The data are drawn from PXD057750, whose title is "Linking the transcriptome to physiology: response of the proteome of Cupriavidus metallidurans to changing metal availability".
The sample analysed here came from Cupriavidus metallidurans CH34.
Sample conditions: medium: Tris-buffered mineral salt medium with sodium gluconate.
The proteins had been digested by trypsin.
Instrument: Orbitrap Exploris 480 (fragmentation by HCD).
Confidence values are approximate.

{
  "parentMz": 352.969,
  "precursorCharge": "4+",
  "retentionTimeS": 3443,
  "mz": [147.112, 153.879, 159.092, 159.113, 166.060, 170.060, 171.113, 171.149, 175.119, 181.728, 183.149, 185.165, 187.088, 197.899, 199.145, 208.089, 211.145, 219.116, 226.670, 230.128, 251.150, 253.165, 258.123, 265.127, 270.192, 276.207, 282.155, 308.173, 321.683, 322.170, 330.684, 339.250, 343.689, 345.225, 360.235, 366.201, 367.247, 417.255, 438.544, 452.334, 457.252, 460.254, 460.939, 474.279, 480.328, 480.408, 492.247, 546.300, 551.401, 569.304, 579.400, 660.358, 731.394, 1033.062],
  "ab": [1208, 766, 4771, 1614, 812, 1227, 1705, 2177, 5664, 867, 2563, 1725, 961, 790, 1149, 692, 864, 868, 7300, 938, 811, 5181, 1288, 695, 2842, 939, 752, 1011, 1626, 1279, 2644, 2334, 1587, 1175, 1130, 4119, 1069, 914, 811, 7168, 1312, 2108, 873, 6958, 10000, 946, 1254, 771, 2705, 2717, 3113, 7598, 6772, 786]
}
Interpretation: LRPIVVAWNK[Carbamidomethyl]R
ID confidence: 0.75
Competing matches: something unlisted (prob. 0.25)
Observed mass: 1407.847 Da
Labelled peaks:
159.09,Imm-W
171.11,internal VA
171.15,internal VV-CO
175.12,y1
183.15,internal PI-CO
199.15,internal VV
211.15,internal PI
230.13,internal AW-CO
253.17,b2-NH3
258.12,internal AW
270.19,b2
322.17,y4-NH3++
330.68,y4++
339.25,a3
360.24,y2
366.20,y5++
367.25,b3
452.33,a4
457.25,y3-NH3
474.28,y3
480.33,b4
551.40,a5
579.40,b5
660.36,y4
731.39,y5